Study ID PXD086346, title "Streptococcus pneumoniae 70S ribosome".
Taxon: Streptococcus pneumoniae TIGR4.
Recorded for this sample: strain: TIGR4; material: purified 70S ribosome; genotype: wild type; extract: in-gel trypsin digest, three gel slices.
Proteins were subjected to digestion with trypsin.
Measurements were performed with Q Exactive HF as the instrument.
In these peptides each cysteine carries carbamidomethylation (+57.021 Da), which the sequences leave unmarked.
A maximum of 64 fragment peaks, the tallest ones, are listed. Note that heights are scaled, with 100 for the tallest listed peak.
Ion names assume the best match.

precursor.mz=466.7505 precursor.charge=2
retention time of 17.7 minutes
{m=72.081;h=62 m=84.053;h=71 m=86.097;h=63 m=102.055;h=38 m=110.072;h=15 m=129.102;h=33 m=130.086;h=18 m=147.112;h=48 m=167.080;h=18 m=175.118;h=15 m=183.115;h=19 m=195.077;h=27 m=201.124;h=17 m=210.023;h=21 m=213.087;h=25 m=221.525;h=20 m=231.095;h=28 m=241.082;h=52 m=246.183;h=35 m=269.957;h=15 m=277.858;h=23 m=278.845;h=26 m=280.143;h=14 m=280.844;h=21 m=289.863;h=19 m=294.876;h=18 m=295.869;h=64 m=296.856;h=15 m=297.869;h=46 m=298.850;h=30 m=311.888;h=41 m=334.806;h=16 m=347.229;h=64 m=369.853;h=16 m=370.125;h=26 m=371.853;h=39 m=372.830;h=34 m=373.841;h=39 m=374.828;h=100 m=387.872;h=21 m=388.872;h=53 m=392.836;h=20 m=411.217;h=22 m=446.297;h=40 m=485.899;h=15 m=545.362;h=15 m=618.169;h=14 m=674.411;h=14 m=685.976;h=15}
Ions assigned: V immonium (72.081), a1+ (102.055), y1-H2O+ (129.102), y1-NH3+ (130.086), y1+ (147.112), a2+ (231.095), b2-H2O+ (241.082), y2+ (246.183), y3+ (347.229), b3-H2O+ (370.125), y4+ (446.297), y5+ (545.362), y6+ (674.411)
Call: EEEVVTVK
Match probability: 0.99
Modifications: none
Calculated monoisotopic mass: 931.4862 Da
Error: +0.2 ppm
Bonds covered: 6 of 7
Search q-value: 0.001
Source protein: Small ribosomal subunit protein bS1 (rpsA, Q8CWR9)
Protein positions: 106-113
Protein's organism: Streptococcus pneumoniae